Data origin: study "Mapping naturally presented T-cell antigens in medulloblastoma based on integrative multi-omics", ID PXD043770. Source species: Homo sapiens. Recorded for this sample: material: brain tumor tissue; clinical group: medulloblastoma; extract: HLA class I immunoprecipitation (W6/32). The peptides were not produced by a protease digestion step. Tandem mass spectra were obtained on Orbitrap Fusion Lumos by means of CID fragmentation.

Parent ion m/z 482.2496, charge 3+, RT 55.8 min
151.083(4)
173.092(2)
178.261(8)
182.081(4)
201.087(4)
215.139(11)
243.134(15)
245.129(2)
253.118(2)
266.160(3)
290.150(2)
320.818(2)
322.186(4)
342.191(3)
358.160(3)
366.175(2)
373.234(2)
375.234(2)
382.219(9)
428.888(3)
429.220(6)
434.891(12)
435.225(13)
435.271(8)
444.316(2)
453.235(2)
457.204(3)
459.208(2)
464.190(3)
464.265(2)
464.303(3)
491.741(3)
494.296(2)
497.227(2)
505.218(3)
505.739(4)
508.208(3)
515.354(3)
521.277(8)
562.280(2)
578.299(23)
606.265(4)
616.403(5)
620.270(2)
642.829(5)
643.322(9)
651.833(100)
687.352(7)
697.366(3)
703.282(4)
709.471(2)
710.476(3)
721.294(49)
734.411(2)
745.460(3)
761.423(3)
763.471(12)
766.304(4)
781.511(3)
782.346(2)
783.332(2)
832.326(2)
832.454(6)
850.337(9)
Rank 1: AAFNSTRDFLFR (prob. 99%)
Calculated monoisotopic mass: 1443.7259 Da
Mass error: +0.7 ppm
Bonds covered: 7 of 11
Protein: Zinc finger protein ZIC 1 (ZIC1, Q15915)
Organism: Homo sapiens
Residues whose order the peaks leave open: S5-R7, D8-F9, F11-R12
Fragment assignments: y(2) 322.186, y(3) 435.271, y(5) 697.366, y(8) 2+ 521.277, y(9) 2+ 578.299, y(10) 2+ 651.833, y(10) 3+ 434.891, y(11) 2+ 687.352, b(3) 290.150, b(9) 2+ 505.739, b(10) 2+ 562.280, y(10)-H2O 2+ 642.829, y(10)-NH3 2+ 643.322, b(7)-NH3 2+ 366.175, b(9)-NH3 2+ 497.227, y(10) 3+ isotope 435.225
Probably co-isolated: AEFTAKIAL (2+), giving b(2) 201.087, y(4) 444.316, y(5) 515.354, y(6) 616.403, b(7) 761.423, y(7) 763.471, b(8) 832.454